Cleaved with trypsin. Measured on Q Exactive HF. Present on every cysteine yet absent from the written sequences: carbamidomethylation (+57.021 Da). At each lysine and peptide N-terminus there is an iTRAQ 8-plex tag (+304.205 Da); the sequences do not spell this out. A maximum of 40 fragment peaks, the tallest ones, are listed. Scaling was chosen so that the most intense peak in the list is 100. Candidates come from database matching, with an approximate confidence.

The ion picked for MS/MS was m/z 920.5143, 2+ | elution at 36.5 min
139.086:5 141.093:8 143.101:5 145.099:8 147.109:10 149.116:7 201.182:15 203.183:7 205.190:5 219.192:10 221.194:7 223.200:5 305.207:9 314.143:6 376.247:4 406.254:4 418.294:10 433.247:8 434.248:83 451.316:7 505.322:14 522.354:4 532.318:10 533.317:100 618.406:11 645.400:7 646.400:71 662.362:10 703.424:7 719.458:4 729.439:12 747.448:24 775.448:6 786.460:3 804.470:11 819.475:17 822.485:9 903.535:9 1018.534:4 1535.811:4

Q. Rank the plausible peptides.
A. LDEIGADTAQAK (99%)

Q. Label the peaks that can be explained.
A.
418.294: b1
451.316: y1
505.322: a2
522.354: y2
533.317: b2
662.362: b3
747.448: a4
775.448: b4
822.485: y5
1018.534: b7

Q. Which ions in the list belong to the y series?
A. y1, y2 and y5.

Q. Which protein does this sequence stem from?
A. ATP-binding cassette sub-family F member 2 (C7M84_015161, A0A3R7LX13), residues 211 to 222.

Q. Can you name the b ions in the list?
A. b1, b2, b3, b4 and b7.